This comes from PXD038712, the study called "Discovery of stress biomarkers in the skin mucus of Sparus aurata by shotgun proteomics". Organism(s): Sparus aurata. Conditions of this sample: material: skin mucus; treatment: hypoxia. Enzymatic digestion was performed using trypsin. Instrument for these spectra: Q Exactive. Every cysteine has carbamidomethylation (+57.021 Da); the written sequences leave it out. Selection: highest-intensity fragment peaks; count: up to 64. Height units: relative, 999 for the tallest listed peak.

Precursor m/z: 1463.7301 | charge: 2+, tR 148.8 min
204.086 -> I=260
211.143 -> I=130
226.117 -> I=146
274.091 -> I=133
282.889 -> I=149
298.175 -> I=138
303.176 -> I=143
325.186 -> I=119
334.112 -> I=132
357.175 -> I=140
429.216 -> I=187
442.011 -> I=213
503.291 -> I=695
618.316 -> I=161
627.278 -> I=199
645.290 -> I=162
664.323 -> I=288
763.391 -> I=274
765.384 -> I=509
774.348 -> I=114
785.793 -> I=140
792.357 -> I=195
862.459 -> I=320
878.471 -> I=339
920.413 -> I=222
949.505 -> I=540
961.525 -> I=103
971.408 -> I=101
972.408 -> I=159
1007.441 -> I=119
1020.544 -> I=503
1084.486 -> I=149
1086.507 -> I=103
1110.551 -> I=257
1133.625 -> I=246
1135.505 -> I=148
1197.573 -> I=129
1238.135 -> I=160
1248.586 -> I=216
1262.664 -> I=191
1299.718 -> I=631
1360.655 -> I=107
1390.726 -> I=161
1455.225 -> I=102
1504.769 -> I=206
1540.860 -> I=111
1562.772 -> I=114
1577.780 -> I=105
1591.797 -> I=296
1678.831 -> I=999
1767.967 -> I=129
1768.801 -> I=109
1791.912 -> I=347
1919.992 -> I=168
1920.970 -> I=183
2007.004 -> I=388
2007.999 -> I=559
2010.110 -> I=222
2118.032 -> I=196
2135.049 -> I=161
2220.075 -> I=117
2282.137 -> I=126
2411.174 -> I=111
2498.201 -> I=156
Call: SPLMSEFQSQISSNQELAAIFDSIQR [90%]
Formula: C126H200N34O44S; Monoisotopic mass: 2925.4178 Da; Precursor mass error: +9.5 ppm; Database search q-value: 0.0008; Source protein: Cullin-associated and neddylation-dissociated 1 (CAND1, A0A671W972); Location: 1208-1233
Assignments: 303.176 (y(2)); 503.291 (y(4)); 618.316 (y(5)); 765.384 (y(6)); 878.471 (y(7)); 949.505 (y(8)); 1020.544 (y(9)); 1133.625 (y(10)); 1262.664 (y(11)); 1390.726 (y(12)); 1504.769 (y(13)); 1591.797 (y(14)); 1678.831 (y(15)); 1791.912 (y(16)); 2007.004 (y(18)); 2135.049 (y(19)); 2282.137 (y(20)); 2411.174 (y(21)); 2498.201 (y(22)); 298.175 (b(3)); 429.216 (b(4)); 645.290 (b(6)); 792.357 (b(7)); 920.413 (b(8)); 1007.441 (b(9)); 1135.505 (b(10)); 1248.586 (b(11)); 2118.032 (y(19)-NH3); 1197.573 (y(21)-NH3++); 627.278 (b(6)-H2O); 774.348 (b(7)-H2O); 211.143 (internal PL); 2007.999 (y(18) iso1)